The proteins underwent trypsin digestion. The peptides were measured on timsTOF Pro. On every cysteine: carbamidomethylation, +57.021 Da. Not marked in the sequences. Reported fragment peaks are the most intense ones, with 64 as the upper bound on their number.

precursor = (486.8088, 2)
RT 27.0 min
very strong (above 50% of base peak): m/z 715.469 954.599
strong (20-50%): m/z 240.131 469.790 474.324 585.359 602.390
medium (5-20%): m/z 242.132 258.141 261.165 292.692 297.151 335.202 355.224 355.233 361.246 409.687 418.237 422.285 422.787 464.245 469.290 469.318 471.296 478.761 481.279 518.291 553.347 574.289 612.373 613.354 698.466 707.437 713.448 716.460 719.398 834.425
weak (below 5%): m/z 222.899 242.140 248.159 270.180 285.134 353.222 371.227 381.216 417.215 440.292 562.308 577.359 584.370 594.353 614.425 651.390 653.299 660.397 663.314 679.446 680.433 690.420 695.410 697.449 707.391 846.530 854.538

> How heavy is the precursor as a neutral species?
The calculation (m/z − 1.00728) × 2 returns 971.603 Da.

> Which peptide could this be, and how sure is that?
EKLQLITK
Confidence: confident
Could also be: -

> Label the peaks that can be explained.
240.131 b2-H2O | 248.159 y2 | 258.141 b2 | 292.692 y5-H2O^2 | 353.222 b3-H2O | 355.233 int(LQL) | 361.246 y3 | 371.227 b3 | 422.285 y7^2 | 422.787 y7^2 M+1 | 474.324 y4 | 481.279 b4-H2O | 584.370 y5-H2O | 585.359 y5-NH3 | 594.353 b5-H2O | 602.390 y5 | 612.373 b5 | 697.449 y6-H2O | 707.437 b6-H2O | 715.469 y6

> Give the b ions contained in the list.
b2, b3 and b5.

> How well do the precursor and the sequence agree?
Calculated m/z: 486.8080; error: +1.6 ppm.